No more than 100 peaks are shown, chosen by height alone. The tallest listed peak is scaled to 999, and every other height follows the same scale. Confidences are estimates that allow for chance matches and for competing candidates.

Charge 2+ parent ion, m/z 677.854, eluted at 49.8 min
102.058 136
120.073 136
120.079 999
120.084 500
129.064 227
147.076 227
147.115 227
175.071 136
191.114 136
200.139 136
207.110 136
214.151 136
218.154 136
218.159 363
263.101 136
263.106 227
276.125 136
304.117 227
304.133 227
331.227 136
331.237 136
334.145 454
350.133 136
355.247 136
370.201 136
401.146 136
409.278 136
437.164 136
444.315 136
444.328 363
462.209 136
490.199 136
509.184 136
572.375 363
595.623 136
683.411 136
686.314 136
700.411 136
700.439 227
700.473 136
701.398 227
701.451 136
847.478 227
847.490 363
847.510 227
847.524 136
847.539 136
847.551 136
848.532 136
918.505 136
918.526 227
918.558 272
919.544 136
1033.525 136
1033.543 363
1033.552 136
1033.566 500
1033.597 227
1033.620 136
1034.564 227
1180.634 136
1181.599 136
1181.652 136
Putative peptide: SSFDAFQQILAK [0.99]
Modified residues: none
Formula: C62H95N15O19
Calculated mass: 1353.6929 Da
Bonds covered: 10 of 11
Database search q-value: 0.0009
Protein match: ADP/ATP translocase (QYE76_025315, A0AAD8RIC8)
Species: Lolium multiflorum
Stretches of unproven order: none
Assignments: Imm-F = 120.079, a2 = 147.076, y1 = 147.115, b2 = 175.071, y2-H2O = 200.139, y2 = 218.154, b3-H2O = 304.133, y3 = 331.237, internal-FDA = 334.145, internal-SFD = 350.133, b4 = 437.164, y4 = 444.315, b5-H2O = 490.199, y5 = 572.375, y6-NH3 = 683.411, y6 = 700.439, y6 iso1 = 701.451, y7 = 847.510, y8 = 918.526, y8 iso1 = 919.544, y9 = 1033.566, y9 iso1 = 1034.564, y10 = 1180.634, y10 iso1 = 1181.652

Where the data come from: Sample: Lolium multiflorum. The sample: material: root. For digestion, trypsin was used. Acquired on TripleTOF 6600.